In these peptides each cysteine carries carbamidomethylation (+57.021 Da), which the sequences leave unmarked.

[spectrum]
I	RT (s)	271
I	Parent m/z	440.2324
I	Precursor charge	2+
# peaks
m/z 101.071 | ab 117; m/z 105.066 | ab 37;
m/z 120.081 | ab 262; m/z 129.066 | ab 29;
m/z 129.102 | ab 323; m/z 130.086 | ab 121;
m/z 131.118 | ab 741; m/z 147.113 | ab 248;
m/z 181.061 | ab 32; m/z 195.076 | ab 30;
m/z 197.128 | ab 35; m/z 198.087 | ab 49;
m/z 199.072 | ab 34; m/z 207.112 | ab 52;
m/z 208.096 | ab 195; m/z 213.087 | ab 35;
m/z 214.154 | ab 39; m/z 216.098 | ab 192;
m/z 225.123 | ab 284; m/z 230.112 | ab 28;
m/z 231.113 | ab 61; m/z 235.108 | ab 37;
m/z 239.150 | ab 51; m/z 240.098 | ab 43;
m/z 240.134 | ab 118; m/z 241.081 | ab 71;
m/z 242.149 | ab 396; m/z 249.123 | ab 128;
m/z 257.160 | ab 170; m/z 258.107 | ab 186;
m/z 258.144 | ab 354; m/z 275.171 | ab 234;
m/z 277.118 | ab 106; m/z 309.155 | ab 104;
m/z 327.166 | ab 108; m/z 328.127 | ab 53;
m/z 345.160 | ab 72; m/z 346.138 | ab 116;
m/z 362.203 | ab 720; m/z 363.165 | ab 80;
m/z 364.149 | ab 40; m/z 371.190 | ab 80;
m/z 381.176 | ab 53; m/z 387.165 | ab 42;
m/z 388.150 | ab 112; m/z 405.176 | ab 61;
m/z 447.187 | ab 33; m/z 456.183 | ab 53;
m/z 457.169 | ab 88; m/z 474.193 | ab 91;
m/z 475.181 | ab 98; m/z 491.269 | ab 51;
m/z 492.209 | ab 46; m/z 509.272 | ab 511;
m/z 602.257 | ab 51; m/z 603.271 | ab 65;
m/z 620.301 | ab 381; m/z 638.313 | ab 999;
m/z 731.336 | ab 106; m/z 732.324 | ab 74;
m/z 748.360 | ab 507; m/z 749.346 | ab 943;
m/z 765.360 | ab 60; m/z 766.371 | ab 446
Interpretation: LQEFSQK
Posterior probability: 99%
PTMs: none; Elemental formula: C39H62N10O13; Error: +0.5 ppm; Cleavages seen: 6 of 6; Precursor neutral mass: 878.450 Da; Residues whose order the peaks leave open: none
Marked peaks: 101.071 is Imm-Q, 120.081 is Imm-F, 129.102 is y1-H2O, 130.086 is y1-NH3, 147.113 is y1, 198.087 is int SQ-H2O, 207.112 is int FS-CO, 214.154 is a2, 216.098 is int SQ, 225.123 is b2-NH3, 230.112 is int QE-CO, 235.108 is int FS, 240.098 is int QE-H2O, 242.149 is b2, 249.123 is int EF-CO, 257.160 is y2-H2O, 258.107 is int QE, 258.144 is y2-NH3, 275.171 is y2, 277.118 is int EF, 346.138 is int EFS-H2O, 362.203 is y3, 363.165 is int FSQ, 364.149 is int EFS, 371.190 is b3, 387.165 is int QEF-H2O, 405.176 is int QEF, 492.209 is int QEFS, 509.272 is y4, 620.301 is y5-H2O, 638.313 is y5, 748.360 is y6-H2O, 749.346 is y6-NH3, 766.371 is y6

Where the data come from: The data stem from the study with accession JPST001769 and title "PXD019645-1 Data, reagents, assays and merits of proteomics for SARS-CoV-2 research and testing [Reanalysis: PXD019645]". For digestion, trypsin was used. The measurements were made on Orbitrap Fusion Lumos.